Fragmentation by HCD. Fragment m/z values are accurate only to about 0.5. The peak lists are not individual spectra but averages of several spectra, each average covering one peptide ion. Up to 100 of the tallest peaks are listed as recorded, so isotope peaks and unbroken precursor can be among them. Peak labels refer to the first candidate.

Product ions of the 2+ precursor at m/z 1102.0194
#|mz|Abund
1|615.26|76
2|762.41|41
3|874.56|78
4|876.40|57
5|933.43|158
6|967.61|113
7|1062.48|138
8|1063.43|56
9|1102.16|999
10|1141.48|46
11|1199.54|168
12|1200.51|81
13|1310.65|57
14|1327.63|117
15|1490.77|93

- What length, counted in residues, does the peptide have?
  The peptide has 19 residues.

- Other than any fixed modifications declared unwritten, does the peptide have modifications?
  Negative.

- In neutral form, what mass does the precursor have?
  First m/z − 1.00728, then × 2: 2202.024 Da.

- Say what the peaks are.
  [(615.26, "y5+"), (762.41, "y6+"), (933.43, "y8+"), (1062.48, "y9+"), (1199.54, "y10+"), (1327.63, "y11+"), (1490.77, "y12+"), (874.56, "y15++"), (967.61, "y16++"), (1141.48, "b10+"), (1063.43, "y9+ isotope"), (1200.51, "y10+ isotope")]

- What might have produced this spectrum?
  * GPDWSGLYQHEGNFLAQQR	firm

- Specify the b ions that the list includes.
  b10.

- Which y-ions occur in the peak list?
  y5, y6, y8, y9, y10, y11, y12, y15 and y16.